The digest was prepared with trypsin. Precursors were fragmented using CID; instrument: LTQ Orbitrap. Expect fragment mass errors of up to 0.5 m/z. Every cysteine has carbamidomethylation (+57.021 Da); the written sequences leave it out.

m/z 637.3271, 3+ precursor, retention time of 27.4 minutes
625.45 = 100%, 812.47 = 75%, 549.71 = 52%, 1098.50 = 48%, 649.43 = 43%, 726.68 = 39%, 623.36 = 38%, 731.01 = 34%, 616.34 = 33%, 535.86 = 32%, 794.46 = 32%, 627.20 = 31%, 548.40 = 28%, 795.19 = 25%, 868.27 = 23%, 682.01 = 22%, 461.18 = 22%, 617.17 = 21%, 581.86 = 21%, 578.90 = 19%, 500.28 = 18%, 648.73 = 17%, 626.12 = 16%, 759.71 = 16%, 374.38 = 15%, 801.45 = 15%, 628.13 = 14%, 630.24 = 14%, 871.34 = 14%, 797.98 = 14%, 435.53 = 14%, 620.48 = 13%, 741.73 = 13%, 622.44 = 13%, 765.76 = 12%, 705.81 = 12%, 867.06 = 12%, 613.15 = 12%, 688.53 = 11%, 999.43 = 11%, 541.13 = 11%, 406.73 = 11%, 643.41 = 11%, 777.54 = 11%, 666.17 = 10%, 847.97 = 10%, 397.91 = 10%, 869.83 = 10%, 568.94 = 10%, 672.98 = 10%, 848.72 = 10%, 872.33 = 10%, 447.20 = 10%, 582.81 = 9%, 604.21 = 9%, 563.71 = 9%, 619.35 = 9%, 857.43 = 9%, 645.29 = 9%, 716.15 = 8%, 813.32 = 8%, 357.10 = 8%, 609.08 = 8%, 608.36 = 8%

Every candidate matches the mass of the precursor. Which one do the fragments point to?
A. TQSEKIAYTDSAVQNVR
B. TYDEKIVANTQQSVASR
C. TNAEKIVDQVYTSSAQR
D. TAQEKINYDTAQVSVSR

Best fit: C
b and y ions with a match: 5 for A, 3 for B, 15 for C and 6 for D.

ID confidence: 99%
Assignments:
y(3): 374.38
y(4): 461.18
y(5): 548.40
y(6): 649.43
y(7): 812.47
y(11)²⁺: 627.20
y(15)²⁺: 847.97
b(9)²⁺: 500.28
b(10): 1098.50
b(10)²⁺: 549.71
b(12)²⁺: 682.01
y(7) 13C: 813.32